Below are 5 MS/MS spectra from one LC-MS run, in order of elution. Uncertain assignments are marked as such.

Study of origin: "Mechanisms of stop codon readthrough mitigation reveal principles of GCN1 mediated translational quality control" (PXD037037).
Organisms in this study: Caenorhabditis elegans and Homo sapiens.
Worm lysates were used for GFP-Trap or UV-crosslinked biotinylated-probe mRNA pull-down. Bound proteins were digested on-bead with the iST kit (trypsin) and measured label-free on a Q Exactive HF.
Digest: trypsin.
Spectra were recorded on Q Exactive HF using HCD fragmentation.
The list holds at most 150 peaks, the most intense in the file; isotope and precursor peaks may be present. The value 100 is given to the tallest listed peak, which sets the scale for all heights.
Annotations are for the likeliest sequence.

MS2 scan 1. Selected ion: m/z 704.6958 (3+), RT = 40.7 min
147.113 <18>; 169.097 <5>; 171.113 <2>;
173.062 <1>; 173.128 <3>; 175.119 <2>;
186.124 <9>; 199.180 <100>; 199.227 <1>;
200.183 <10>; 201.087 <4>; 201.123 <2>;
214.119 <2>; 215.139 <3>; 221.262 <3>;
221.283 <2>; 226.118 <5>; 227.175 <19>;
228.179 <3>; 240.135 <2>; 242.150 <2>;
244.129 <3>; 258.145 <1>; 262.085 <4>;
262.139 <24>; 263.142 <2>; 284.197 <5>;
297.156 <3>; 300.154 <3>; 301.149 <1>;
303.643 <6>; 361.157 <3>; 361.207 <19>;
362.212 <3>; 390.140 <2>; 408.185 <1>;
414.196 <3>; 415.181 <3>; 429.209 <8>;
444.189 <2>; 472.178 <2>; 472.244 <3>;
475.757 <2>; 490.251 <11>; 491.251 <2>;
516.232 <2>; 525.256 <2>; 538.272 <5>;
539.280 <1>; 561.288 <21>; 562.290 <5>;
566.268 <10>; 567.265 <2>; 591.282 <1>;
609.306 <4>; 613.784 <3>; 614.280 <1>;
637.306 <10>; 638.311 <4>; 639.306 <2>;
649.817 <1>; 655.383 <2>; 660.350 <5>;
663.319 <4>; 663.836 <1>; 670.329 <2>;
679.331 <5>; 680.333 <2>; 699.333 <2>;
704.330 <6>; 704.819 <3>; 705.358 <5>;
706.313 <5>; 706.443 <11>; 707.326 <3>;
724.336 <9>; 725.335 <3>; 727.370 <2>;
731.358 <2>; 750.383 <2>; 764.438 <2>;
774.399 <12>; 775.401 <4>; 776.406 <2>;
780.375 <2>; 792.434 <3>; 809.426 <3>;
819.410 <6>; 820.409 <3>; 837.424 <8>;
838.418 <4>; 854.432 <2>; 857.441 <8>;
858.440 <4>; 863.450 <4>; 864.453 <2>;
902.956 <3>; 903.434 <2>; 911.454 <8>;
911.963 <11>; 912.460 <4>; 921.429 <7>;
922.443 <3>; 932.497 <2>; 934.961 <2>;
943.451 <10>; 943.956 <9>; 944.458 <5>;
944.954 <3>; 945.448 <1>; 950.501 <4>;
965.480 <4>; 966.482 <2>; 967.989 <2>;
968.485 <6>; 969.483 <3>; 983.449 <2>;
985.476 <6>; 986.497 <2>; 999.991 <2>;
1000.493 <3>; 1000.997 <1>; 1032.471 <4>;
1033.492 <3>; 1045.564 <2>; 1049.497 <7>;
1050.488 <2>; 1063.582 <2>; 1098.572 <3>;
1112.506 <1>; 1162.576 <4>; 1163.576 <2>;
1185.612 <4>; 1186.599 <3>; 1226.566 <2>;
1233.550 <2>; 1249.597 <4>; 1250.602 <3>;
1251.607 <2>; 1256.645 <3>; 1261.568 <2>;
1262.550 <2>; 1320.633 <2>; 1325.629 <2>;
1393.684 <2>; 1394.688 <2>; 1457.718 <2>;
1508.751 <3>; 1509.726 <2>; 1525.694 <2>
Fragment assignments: y1 147.11, y2 262.14, y3 361.21, y4 490.25, y5 561.29, y6 660.35, y7 774.40, y8 921.43, y9 1049.50, y9(2+) 525.26, y10 1162.58, y11 1249.60, y12 1320.63, y13 1457.72, y17(2+) 943.45, y18(2+) 999.99, b2 227.18, b3 284.20, b6 655.38, b7 792.43, b9 950.50, b9(2+) 475.76, b10 1063.58, y2-H2O 244.13, y4-H2O 472.24, y8-H2O 903.43, y9-NH3 1032.47, y10-CH4SO 1098.57, y11-CH4SO 1185.61, y12-CH4SO 1256.65, y17-CH4SO(2+) 911.45, y17-NH3(2+) 934.96, b9-H2O 932.50, b10-H2O 1045.56, a2 199.18, a7 764.44, IG internal 171.11, SI-CO internal 173.13, NV-CO internal 186.12, AE internal 201.09, SI internal 201.12, NV internal 214.12, IQ internal 242.15, M[+15.9949]N internal 262.09, VAE internal 300.15, K[+57.0215]D internal 301.15, QM[+15.9949]N internal 390.14, NVAE internal 414.20, AEVD internal 415.18, GAK[+57.0215]D internal 429.21, a2 isotope 200.18, b2 isotope 228.18, y2 isotope 263.14, y3 isotope 362.21, y4 isotope 491.25, y5 isotope 562.29, y7 isotope 775.40, y7 2nd isotope 776.41, y17-CH4SO(2+) isotope 911.96, y17-CH4SO(2+) 2nd isotope 912.46, y17(2+) isotope 943.96, y17(2+) 2nd isotope 944.46, y17(2+) 3rd isotope 944.95, y18(2+) isotope 1000.49, y18(2+) 2nd isotope 1001.00, y10 isotope 1163.58, y11 isotope 1250.60, y11 2nd isotope 1251.61
Peptide call: IIGAK[+57.0215]DHASIQM[+15.9949]NVAEVDK (possible); else IIGAKDH[+57.0215]ASIQM[+15.9949]NVAEVDK (unlikely)

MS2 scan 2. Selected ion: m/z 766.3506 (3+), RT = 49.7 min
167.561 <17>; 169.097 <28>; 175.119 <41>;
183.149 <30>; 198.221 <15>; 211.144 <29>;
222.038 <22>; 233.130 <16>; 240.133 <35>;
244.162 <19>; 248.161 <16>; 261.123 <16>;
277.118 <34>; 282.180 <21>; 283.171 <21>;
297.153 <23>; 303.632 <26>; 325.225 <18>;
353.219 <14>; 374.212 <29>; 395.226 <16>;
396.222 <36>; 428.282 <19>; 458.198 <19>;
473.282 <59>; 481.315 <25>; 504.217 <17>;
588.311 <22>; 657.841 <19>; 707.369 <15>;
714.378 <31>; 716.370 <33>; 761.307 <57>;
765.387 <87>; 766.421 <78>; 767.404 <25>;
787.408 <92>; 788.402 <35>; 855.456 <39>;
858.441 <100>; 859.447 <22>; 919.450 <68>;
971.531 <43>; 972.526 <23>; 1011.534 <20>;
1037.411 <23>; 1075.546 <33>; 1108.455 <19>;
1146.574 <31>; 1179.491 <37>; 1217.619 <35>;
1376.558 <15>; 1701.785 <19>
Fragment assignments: y1 175.12, y3 374.21, y4 473.28, y5 588.31, y6 716.37, y7 787.41, y8 858.44, y9 971.53, b4 458.20, b7 761.31, b9 1037.41, b10 1108.46, b11 1179.49, P[+15.9949]Y internal 277.12, y8 isotope 859.45
Peptide call: ADRDESSP[+15.9949]YAAM[+15.9949]LAAQDVAQR (likely)

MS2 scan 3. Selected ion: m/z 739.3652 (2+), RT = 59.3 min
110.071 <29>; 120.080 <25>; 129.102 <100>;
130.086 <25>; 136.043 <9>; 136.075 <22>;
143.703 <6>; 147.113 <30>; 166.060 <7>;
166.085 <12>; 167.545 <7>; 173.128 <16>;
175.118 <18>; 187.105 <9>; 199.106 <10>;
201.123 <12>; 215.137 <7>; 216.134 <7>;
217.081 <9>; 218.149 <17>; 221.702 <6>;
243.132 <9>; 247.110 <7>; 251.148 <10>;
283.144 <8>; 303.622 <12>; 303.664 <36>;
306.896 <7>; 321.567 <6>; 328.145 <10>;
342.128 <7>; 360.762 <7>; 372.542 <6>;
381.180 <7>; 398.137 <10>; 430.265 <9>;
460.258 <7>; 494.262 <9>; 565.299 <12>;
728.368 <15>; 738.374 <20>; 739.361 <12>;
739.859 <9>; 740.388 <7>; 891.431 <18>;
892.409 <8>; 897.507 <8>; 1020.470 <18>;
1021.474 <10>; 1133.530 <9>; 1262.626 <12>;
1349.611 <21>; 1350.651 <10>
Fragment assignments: y1 147.11, y2 218.15, y4 494.26, y5 565.30, y6 728.37, y7 891.43, y8 1020.47, y11 1349.61, b2 216.13, y1-H2O 129.10, y1-NH3 130.09, y2-NH3 201.12, b2-NH3 199.11, b3-NH3 328.15, parent(2+) 739.36, YAM[+31.9898] internal 398.14, imm Y 136.08, parent(2+) isotope 739.86, y8 isotope 1021.47
Peptide call: KSEIEYYAM[+31.9898]LAK (probable)
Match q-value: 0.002

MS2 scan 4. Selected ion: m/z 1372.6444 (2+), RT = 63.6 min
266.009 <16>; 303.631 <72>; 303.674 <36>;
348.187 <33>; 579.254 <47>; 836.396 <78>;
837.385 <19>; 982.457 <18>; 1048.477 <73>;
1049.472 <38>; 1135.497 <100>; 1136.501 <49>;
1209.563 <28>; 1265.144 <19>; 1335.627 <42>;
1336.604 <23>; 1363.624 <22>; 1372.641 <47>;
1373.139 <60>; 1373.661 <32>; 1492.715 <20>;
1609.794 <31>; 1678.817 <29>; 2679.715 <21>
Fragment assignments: y4 348.19, y6 579.25, y9 836.40, y11 1048.48, y12 1135.50, y14 1335.63, b11 1209.56, b15 1609.79, b14-H2O 1492.72, b16-H2O 1678.82, parent-H2O(2+) 1363.62, parent(2+) 1372.64, y11 isotope 1049.47, y12 isotope 1136.50, parent(2+) isotope 1373.14
Peptide call: TNHIGHTGYLN[+0.9840]TVTVSPDGSLC[+57.0215]ASGGK (possible); else TN[+0.9840]HIGHTGYLNTVTVSPDGSLC[+57.0215]ASGGK (possible)

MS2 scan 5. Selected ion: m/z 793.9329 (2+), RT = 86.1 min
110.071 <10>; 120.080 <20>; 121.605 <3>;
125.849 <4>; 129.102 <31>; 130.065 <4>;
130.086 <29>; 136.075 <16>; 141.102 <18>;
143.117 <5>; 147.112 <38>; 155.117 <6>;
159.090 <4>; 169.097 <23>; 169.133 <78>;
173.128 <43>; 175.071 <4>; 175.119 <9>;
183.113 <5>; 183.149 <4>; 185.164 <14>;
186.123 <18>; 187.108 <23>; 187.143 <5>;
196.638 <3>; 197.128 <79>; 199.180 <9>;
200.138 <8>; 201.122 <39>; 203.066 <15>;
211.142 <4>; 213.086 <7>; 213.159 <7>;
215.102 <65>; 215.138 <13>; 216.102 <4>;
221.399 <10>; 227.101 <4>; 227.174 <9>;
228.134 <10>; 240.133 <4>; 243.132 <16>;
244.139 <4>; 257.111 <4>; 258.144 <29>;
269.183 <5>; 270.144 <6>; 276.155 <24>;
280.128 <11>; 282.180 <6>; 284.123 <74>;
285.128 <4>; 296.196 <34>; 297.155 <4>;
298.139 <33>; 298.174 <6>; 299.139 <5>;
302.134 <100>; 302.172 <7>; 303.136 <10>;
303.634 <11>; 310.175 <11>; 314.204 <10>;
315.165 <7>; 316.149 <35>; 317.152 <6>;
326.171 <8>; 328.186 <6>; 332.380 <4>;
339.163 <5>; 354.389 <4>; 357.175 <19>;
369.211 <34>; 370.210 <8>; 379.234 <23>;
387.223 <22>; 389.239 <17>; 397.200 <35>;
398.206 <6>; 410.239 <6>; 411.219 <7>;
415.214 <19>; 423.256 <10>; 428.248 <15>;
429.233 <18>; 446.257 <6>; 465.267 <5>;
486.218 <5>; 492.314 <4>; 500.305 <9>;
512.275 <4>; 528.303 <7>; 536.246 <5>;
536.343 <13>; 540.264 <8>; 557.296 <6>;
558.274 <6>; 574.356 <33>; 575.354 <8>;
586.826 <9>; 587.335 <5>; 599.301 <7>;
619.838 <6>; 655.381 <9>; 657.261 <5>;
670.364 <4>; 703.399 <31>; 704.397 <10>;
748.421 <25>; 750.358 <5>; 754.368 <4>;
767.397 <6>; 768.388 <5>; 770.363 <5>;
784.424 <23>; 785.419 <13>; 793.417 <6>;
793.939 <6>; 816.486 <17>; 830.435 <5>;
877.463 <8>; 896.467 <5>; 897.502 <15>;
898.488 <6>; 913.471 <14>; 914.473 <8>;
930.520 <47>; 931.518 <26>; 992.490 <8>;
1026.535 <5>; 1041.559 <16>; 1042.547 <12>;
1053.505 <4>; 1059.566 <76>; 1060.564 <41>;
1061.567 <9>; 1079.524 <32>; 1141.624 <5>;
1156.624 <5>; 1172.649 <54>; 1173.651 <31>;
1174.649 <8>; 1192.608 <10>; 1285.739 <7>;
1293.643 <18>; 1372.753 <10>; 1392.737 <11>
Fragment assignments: y1 147.11, y2 276.16, y3 389.24, y4 574.36, y5 703.40, y6 816.49, y7 930.52, y8 1059.57, y9 1172.65, y9(2+) 586.83, y10 1285.74, y11 1372.75, b2 215.10, b3 302.13, b4 415.21, b5 528.30, y1-H2O 129.10, y1-NH3 130.09, y2-H2O 258.14, y8-H2O 1041.56, y8-NH3 1042.55, b3-H2O 284.12, b4-H2O 397.20, b7-NH3 754.37, a2 187.11, a4 387.22, a5 500.31, parent(2+) 793.94, SLL-H2O internal 296.20, DSL-H2O internal 298.14, SLL internal 314.20, DSL internal 316.15, LEN-H2O internal 339.16, LEN internal 357.18, LEK[+57.0215]-H2O internal 410.24, LEK[+57.0215] internal 428.25, DSLL internal 429.23, ENLE internal 486.22, EK[+57.0215]IE internal 557.30, b3-H2O isotope 285.13, b3 isotope 303.14, DSL internal isotope 317.15, b4-H2O isotope 398.21, y5 isotope 704.40, y7 isotope 931.52, y8 isotope 1060.56, y8 2nd isotope 1061.57, y9 isotope 1173.65, y9 2nd isotope 1174.65
Peptide call: VDSLLENLEK[+57.0215]IEK (likely)